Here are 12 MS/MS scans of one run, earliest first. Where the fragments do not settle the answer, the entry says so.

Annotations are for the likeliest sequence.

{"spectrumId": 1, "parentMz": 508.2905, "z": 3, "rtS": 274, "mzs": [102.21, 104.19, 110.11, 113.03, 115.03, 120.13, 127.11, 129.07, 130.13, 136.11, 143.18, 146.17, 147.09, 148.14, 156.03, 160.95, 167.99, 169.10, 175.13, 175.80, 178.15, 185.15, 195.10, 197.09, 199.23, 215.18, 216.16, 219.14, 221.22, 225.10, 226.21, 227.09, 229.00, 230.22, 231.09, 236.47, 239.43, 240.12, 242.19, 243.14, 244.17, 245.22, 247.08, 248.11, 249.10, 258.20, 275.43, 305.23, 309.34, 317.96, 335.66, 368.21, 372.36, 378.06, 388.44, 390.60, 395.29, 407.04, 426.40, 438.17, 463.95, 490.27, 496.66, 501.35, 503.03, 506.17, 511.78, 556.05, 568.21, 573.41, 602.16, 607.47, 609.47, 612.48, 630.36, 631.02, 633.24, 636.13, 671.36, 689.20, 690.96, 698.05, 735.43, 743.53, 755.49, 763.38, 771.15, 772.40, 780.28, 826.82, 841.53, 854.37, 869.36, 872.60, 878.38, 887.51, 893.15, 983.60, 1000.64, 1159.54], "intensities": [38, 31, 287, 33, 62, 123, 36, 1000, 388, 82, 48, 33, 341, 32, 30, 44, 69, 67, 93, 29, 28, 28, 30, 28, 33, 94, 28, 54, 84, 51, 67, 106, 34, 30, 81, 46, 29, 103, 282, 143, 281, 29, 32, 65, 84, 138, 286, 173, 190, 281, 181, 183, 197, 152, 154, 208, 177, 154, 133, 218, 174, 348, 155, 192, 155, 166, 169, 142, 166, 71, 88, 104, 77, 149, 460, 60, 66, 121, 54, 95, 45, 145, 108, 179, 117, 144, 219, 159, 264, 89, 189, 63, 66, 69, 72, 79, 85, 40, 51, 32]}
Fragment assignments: 147.09 = y1, 501.35 = y4, 630.36 = y5, 743.53 = y6, 372.36 = y6 2+, 872.60 = y7, 1000.64 = y8, 698.05 = y11 2+, 395.29 = b3, 780.28 = b6, 390.60 = b6 2+, 511.78 = b8 2+, 568.21 = b9 2+, 129.07 = y1-H2O, 983.60 = y8-NH3, 240.12 = b2-H2O, 438.17 = b7-H2O 2+, 258.20 = b2 or y2-NH3, 110.11 = immonium H
Interpretation: KEHQQELEILKK
Est. probability: 99%
Monoisotopic mass: 1521.8515 Da; Bond coverage: 9 of 11; Order not shown by the fragments: E2-H3, L10-K11

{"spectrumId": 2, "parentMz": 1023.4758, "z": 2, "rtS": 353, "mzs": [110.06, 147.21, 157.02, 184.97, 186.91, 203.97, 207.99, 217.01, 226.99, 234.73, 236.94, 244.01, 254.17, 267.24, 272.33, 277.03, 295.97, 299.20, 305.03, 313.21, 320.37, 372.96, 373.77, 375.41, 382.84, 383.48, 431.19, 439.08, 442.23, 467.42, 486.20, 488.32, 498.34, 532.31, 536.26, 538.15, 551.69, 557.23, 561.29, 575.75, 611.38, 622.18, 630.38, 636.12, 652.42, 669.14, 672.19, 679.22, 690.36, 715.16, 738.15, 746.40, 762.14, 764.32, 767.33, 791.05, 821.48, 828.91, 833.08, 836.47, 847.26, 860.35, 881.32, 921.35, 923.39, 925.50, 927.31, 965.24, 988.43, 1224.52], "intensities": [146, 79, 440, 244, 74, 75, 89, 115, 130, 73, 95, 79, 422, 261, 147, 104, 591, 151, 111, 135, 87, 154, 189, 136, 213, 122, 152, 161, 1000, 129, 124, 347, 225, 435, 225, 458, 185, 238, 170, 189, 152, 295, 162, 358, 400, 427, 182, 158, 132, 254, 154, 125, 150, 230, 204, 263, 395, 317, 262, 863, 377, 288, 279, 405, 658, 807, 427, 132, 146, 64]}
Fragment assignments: 147.21 = y1, 442.23 = y4, 652.42 = y6, 836.47 = y8, 923.39 = y9, 1224.52 = y12, 184.97 = b2, 488.32 = b5, 254.17 = b3-H2O, 557.23 = b6-H2O, 157.02 = a2, 244.01 = a3, 881.32 = a9, 110.06 = immonium H
Interpretation: SPSESSC[Carbamidomethyl]SSLTSPSPIHSAK
Est. probability: 99%
Monoisotopic mass: 2044.9371 Da; Bond coverage: 8 of 19; Order not shown by the fragments: S1-P2, S3-S5, S6-S8, S9-T11, P13-S14, P15-I16, H17-A19

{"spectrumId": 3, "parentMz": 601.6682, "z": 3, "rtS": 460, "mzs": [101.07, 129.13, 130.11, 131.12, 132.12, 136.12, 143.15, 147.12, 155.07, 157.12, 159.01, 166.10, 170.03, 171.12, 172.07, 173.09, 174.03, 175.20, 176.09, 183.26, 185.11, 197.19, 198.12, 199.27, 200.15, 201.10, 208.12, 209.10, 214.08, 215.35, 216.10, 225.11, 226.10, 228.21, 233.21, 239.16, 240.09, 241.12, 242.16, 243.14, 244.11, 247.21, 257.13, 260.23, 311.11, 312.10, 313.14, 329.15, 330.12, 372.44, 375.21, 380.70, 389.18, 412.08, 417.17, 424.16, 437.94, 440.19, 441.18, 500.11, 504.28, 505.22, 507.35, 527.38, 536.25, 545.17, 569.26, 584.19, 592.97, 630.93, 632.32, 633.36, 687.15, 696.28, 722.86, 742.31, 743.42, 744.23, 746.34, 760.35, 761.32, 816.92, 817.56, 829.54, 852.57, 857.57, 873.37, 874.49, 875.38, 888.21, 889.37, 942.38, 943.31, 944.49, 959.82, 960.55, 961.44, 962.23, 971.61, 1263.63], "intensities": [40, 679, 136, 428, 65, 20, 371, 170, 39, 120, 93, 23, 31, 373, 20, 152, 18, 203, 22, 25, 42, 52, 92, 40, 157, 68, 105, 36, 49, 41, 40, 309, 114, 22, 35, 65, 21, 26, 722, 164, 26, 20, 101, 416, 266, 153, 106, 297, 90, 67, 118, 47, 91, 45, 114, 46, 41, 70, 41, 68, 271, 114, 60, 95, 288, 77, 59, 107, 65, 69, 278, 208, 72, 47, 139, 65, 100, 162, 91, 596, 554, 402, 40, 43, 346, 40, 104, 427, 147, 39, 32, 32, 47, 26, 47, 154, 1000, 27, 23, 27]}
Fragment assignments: 147.12 = y1, 260.23 = y2, 375.21 = y3, 504.28 = y4, 746.34 = y6, 584.19 = y9 2+, 1263.63 = y10, 632.32 = y10 2+, 760.35 = y13 2+, 816.92 = y14 2+, 852.57 = y15 2+, 171.12 = b2, 129.13 = y1-H2O, 242.16 = y2-H2O, 722.86 = y12-H2O 2+, 143.15 = a2, 136.12 = immonium Y, 505.22 = y4 iso1
Interpretation: VALGAKPYKEEIEDLK
Est. probability: 99%
Monoisotopic mass: 1801.9826 Da; Bond coverage: 10 of 15; Order not shown by the fragments: G4-K6, Y8-E10, E11-I12

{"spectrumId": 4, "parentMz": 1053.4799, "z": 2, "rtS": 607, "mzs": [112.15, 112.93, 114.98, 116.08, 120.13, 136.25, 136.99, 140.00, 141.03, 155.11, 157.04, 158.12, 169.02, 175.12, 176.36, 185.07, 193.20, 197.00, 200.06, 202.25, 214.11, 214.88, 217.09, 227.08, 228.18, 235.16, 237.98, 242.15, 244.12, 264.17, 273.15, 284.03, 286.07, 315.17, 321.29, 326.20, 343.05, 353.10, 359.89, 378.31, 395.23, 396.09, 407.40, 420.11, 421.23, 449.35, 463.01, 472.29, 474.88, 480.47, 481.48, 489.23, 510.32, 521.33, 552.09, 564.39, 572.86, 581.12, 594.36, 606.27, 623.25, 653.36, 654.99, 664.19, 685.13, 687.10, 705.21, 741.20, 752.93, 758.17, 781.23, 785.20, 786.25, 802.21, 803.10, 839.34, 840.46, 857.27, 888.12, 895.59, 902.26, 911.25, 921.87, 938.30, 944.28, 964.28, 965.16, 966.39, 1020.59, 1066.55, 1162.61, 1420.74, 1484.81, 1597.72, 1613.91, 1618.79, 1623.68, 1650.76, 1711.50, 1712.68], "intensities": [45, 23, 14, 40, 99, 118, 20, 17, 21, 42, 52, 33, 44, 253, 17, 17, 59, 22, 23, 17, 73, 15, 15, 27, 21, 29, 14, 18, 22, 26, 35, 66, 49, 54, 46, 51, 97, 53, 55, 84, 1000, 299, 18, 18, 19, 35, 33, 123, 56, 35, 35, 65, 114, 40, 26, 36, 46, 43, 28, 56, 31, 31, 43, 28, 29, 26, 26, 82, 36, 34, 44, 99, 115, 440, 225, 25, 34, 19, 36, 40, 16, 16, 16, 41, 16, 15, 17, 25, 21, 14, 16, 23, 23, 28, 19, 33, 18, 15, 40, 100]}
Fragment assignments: 175.12 = y1, 395.23 = y3, 510.32 = y4, 623.25 = y5, 214.11 = b2, 343.05 = b3, 472.29 = b4, 802.21 = b7, 157.04 = y1-H2O, 321.29 = y2-NH3, 378.31 = y3-NH3, 606.27 = y5-NH3, 839.34 = y7-H2O, 840.46 = y7-NH3, 197.00 = b2-NH3, 326.20 = b3-NH3, 785.20 = b7-NH3, 315.17 = a3, 120.13 = immonium F, 136.25 = immonium Y, 396.09 = y3 iso1, 803.10 = b7 iso1
Interpretation: RGEENTDYVNASFIDGYR
Est. probability: 99%
Monoisotopic mass: 2104.9450 Da; Bond coverage: 8 of 17; Order not shown by the fragments: R1-G2, N5-D7, Y8-F13, G16-Y17

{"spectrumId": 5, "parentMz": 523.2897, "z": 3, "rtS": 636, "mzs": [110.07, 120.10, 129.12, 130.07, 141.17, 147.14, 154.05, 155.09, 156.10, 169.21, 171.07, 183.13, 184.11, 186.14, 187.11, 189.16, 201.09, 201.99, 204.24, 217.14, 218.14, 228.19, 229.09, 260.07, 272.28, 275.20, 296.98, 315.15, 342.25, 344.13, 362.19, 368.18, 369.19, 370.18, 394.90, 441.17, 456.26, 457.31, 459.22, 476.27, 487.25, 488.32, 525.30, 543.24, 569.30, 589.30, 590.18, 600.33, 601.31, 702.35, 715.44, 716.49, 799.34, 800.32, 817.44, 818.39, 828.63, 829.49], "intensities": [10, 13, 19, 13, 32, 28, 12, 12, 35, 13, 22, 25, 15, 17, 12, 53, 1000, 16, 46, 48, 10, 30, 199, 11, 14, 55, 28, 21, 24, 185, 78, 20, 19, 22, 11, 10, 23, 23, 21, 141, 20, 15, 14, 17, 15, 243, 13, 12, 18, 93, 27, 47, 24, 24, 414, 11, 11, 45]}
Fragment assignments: 344.13 = y5 2+, 799.34 = y6, 457.31 = b6, 229.09 = b6 2+, 476.27 = y8-NH3 2+, 201.09 = y3 2+ or b5 2+
Interpretation: GAEAAGSGPALRELLR
Est. probability: 40%
Not ruled out: APKLPGFGPGGVAGSAGK (15%)
Another sequence also explains some of the peaks.

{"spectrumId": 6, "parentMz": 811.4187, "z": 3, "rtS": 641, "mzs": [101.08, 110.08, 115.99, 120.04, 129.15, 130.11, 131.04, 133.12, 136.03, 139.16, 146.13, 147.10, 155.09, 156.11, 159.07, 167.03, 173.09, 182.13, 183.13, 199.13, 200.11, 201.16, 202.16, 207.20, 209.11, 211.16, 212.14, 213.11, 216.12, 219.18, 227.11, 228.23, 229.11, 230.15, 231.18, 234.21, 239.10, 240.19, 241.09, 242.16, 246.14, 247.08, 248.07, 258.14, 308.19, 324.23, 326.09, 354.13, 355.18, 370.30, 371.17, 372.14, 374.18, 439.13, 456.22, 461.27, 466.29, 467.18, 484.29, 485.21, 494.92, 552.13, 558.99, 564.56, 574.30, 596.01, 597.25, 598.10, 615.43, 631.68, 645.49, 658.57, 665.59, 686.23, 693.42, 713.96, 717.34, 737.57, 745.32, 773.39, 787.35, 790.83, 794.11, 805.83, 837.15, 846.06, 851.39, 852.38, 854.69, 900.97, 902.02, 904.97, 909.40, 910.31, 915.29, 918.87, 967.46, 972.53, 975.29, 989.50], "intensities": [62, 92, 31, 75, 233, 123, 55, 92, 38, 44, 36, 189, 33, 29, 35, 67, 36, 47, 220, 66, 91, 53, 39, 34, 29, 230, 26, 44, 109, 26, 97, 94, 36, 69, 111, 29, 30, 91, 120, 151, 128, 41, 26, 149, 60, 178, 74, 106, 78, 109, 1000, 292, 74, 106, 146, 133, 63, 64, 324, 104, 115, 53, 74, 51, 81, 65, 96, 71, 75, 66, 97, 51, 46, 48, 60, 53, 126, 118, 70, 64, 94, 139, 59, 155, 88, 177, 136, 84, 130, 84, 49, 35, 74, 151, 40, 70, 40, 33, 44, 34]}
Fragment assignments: 147.10 = y1, 246.14 = y2, 374.18 = y3, 461.27 = y4, 231.18 = y4 2+, 574.30 = y5, 851.39 = y7, 494.92 = y8 2+, 717.34 = y12 2+, 854.69 = y14 2+, 258.14 = b2, 371.17 = b3, 484.29 = b4, 597.25 = b5, 466.29 = b4-H2O, 133.12 = a1, 230.15 = a2, 456.22 = a4, 110.08 = immonium H, 120.04 = immonium F, 136.03 = immonium Y, 372.14 = b3 iso1, 485.21 = b4 iso1, 852.38 = y7 iso1
Interpretation: C[Carbamidomethyl]PLLLQQFSNDKHNYLSQVK
Est. probability: 99%
Monoisotopic mass: 2431.2318 Da; Bond coverage: 13 of 19; Order not shown by the fragments: C1-P2, Q7-F8, S9-K12, N14-Y15

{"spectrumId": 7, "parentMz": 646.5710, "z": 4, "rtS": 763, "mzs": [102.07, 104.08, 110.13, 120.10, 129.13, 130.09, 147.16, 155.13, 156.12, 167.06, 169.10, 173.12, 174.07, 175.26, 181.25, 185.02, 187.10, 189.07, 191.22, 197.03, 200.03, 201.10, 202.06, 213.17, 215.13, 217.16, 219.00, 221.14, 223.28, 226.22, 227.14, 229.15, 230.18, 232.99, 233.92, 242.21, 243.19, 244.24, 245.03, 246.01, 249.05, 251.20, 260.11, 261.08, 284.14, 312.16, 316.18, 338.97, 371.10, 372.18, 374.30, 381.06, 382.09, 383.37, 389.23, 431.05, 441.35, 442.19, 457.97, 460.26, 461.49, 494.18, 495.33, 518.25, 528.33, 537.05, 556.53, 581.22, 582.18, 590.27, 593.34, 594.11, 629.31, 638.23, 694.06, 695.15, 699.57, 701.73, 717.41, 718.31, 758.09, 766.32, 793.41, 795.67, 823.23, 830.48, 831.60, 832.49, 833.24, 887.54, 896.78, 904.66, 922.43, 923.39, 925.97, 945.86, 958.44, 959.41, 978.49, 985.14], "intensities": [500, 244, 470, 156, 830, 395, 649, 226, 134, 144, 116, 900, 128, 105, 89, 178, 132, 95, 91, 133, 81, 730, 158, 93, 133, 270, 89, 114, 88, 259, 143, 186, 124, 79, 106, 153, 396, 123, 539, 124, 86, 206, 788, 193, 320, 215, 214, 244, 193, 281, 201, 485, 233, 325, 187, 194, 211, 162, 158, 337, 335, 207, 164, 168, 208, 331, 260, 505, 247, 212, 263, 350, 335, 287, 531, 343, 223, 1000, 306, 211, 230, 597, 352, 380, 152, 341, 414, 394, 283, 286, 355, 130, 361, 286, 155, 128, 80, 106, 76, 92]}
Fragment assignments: 147.16 = y1, 260.11 = y2, 389.23 = y3, 460.26 = y4, 717.41 = y6, 830.48 = y7, 958.44 = y8, 537.05 = y9 2+, 701.73 = y12 2+, 766.32 = y13 2+, 831.60 = y14 2+, 201.10 = b2, 316.18 = b3, 581.22 = b5, 793.41 = b7, 922.43 = b8, 129.13 = y1-H2O, 242.21 = y2-H2O, 372.18 = y3-NH3, 173.12 = a2, 104.08 = immonium M, 110.13 = immonium H, 582.18 = b5 iso1
Interpretation: AEDQHLVEMEDTLNKLQEAEIK
Est. probability: 99%
Monoisotopic mass: 2582.2534 Da; Bond coverage: 15 of 21; Order not shown by the fragments: A1-E2, Q4-H5, L6-V7, D11-L13, Q17-E18

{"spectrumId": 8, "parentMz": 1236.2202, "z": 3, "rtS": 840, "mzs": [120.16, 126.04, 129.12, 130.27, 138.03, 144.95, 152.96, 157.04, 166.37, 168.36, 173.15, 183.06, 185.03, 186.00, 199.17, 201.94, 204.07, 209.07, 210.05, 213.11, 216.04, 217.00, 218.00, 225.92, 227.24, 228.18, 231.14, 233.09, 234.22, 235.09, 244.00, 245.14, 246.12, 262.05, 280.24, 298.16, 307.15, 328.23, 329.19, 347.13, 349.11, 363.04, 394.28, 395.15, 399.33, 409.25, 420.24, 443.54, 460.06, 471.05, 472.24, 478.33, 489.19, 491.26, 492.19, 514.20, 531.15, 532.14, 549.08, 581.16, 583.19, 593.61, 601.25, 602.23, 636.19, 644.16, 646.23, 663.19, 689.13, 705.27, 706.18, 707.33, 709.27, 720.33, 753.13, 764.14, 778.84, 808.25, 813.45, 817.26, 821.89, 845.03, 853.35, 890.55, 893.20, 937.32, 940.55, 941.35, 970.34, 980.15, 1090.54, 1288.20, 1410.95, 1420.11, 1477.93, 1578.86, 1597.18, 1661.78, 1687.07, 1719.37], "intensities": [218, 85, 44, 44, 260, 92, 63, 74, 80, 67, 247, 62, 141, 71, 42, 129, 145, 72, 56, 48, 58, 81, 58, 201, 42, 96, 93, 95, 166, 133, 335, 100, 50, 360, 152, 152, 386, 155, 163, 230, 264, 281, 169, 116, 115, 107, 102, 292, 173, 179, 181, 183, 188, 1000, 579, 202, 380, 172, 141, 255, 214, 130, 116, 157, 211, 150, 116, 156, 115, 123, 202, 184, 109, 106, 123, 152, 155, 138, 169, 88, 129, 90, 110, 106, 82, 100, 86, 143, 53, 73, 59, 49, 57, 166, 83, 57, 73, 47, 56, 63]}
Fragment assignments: 307.15 = y2, 394.28 = y3, 491.26 = y4, 706.18 = y6, 853.35 = y7, 262.05 = b3, 489.19 = b5, 636.19 = b6, 129.12 = y1-H2O, 601.25 = y5-H2O, 602.23 = y5-NH3, 157.04 = b2-H2O, 244.00 = b3-H2O, 472.24 = b5-NH3, 705.27 = b7-H2O, 347.13 = a4, 471.05 = b5-H2O or y8 2+, 120.16 = immonium F
Interpretation: SSSLNFSFPSLPTMGQM[Oxidation]PGHSSDTSGLSFSQPSC[Carbamidomethyl]K
Est. probability: 50%
Not ruled out: SSSLNFSFPSLPTM[Oxidation]GQMPGHSSDTSGLSFSQPSC[Carbamidomethyl]K (40%)
The doubt is over which residue is modified.

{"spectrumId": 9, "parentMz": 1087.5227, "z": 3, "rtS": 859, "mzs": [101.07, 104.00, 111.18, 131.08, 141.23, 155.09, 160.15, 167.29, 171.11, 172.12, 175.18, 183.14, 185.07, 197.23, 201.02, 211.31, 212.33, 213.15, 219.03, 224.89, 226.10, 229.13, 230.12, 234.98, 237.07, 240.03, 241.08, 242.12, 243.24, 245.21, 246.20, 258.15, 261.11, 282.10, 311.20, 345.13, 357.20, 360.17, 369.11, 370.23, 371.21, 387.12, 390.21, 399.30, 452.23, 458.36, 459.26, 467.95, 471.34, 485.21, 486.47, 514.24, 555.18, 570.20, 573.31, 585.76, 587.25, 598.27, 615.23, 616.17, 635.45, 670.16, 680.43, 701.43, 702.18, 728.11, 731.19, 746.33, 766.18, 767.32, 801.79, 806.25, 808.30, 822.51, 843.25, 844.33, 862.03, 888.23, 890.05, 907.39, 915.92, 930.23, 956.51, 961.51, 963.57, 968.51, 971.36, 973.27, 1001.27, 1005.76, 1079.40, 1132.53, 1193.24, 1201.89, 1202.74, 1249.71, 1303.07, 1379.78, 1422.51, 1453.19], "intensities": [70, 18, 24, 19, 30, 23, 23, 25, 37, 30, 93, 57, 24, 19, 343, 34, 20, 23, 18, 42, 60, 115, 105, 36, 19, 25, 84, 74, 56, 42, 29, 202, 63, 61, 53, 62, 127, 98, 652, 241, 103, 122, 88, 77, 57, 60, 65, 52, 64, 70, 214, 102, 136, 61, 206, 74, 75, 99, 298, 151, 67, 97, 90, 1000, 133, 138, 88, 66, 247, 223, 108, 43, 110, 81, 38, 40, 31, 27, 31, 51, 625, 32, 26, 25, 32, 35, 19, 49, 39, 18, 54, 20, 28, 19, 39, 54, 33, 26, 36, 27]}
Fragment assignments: 175.18 = y1, 369.11 = y3, 670.16 = y6, 701.43 = y14 2+, 766.18 = y15 2+, 822.51 = y16 2+, 915.92 = y17 2+, 973.27 = y18 2+, 801.79 = y23 3+, 229.13 = b2, 357.20 = b3, 615.23 = b5, 746.33 = b6, 956.51 = b8, 598.27 = b5-NH3, 201.02 = a2, 104.00 = immonium M, 616.17 = b5 iso1
Interpretation: DLQEEMLPGSSEDWLEPPGAVGRPATEPPR
Est. probability: 99%
Monoisotopic mass: 3259.5456 Da; Bond coverage: 14 of 29; Order not shown by the fragments: D1-L2, G9-E12, P17-P24, A25-E27

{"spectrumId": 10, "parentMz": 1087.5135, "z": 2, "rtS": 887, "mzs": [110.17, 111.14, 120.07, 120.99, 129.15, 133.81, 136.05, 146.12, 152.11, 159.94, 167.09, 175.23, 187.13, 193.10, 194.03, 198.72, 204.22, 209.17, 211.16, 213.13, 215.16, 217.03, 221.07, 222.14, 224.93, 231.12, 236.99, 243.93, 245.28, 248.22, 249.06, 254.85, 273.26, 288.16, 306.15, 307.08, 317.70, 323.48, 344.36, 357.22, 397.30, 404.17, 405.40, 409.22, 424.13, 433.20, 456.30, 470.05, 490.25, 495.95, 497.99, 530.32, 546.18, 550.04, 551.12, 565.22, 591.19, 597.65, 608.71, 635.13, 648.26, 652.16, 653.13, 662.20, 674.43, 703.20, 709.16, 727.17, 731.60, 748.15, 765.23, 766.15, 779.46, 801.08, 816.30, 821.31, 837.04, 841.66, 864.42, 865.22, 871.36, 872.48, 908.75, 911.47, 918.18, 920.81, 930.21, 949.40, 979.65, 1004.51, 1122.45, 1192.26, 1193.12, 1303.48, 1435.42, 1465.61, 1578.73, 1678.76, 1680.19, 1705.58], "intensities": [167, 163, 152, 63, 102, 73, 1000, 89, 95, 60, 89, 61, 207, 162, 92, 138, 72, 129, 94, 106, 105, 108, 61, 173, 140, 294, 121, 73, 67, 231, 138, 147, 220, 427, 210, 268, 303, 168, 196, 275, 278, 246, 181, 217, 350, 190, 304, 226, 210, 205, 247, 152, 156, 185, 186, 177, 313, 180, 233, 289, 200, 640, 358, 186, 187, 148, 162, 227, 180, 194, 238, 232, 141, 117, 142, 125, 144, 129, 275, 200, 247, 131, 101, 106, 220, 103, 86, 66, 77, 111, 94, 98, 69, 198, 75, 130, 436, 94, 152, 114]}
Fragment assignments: 175.23 = y1, 306.15 = y2, 565.22 = y4, 652.16 = y5, 765.23 = y6, 864.42 = y7, 1678.76 = y15, 129.15 = b2, 495.95 = b5, 288.16 = y2-H2O, 635.13 = y5-NH3, 1303.48 = y11-NH3, 120.07 = immonium F, 136.05 = immonium Y, 653.13 = y5 iso1
Interpretation: AGYGFTLSGQAPC[Carbamidomethyl]VLSC[Carbamidomethyl]VMR
Est. probability: 99%
Monoisotopic mass: 2173.0119 Da; Bond coverage: 8 of 19; Order not shown by the fragments: A1-G2, Y3-F5, T6-C13, C17-V18

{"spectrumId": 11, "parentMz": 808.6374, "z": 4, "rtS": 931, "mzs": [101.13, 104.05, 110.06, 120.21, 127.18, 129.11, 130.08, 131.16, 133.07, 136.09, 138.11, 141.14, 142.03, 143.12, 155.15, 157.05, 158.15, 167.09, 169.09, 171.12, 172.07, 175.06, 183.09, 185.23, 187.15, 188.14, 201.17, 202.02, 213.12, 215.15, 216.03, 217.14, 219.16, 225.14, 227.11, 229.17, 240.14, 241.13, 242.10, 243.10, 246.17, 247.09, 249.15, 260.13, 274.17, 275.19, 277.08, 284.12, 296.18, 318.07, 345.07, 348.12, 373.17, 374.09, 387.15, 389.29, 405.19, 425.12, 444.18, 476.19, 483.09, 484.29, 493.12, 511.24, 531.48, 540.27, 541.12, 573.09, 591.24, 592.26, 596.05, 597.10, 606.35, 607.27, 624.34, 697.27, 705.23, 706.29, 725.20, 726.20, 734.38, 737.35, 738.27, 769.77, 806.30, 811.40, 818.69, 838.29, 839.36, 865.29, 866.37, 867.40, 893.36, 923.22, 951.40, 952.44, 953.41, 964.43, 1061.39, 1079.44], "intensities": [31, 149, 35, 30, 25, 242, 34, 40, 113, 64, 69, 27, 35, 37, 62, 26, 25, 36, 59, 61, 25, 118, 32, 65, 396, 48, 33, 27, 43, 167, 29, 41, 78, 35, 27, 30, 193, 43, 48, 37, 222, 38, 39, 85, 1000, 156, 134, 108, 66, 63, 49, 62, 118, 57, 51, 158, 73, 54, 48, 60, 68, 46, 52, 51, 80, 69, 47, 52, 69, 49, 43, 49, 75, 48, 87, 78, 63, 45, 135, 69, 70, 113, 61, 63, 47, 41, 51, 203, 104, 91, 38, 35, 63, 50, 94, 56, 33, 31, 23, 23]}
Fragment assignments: 175.06 = y1, 274.17 = y2, 389.29 = y3, 591.24 = y5, 705.23 = y6, 806.30 = y7, 893.36 = y8, 964.43 = y9, 1061.39 = y10, 215.15 = b2, 725.20 = b6, 838.29 = b7, 951.40 = b8, 1079.44 = b9, 157.05 = y1-H2O, 187.15 = a2, 318.07 = a3, 531.48 = y10 2+ or b9-H2O 2+, 104.05 = immonium M, 110.06 = immonium H, 726.20 = b6 iso1, 839.36 = b7 iso1, 952.44 = b8 iso1
Interpretation: DVMQNHLLQMLC[Carbamidomethyl]LVAM[Oxidation]EKPASTNSDDVR
Est. probability: 70%
Not ruled out: DVMQNHLLQM[Oxidation]LC[Carbamidomethyl]LVAMEKPASTNSDDVR (25%)
The doubt is over which residue is modified.

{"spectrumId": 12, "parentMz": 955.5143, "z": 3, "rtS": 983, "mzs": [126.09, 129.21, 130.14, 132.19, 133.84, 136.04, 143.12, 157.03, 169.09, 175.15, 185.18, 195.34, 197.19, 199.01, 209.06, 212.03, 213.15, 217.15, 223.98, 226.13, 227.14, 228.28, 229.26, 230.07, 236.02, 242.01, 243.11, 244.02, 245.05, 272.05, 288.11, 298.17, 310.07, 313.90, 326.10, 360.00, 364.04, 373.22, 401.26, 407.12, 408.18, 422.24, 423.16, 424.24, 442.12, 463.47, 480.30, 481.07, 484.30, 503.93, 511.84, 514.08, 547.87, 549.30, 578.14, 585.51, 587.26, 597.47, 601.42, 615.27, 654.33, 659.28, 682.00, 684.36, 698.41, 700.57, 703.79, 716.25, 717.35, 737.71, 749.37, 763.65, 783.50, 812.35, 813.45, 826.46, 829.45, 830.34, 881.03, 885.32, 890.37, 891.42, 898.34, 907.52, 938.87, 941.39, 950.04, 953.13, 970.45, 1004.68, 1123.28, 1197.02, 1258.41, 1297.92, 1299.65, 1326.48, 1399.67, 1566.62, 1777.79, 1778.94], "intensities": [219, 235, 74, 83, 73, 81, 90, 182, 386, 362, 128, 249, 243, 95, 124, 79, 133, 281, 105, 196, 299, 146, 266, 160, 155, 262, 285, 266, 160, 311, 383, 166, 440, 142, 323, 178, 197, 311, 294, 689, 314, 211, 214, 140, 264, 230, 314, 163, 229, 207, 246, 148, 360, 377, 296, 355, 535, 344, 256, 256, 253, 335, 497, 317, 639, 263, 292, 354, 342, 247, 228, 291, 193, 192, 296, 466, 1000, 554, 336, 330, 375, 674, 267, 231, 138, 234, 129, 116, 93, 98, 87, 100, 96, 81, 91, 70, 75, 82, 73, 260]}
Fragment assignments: 175.15 = y1, 288.11 = y2, 401.26 = y3, 890.37 = y7, 1004.68 = y8, 682.00 = y12 2+, 970.45 = y18 2+, 360.00 = b3, 587.26 = b5, 716.25 = b6, 829.45 = b7, 703.79 = b13 2+, 157.03 = y1-H2O, 227.14 = b2-H2O, 812.35 = b7-NH3, 217.15 = a2, 830.34 = b7 iso1
Interpretation: LMDKVELPPPDLGPSSALNQTLM[Oxidation]LLR
Est. probability: 99%
Monoisotopic mass: 2863.5187 Da; Bond coverage: 12 of 25; Order not shown by the fragments: L1-D3, K4-V5, P9-G13, S15-L18, Q20-M23

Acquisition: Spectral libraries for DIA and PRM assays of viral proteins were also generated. Cell lysates digested, fractionated, analysed by LC-MS/MS on an Orbitrap Fusion Lumos. The protease here was trypsin. MS/MS acquired on Orbitrap Fusion Lumos. Fragment masses are of low resolution, good to about 0.5 m/z.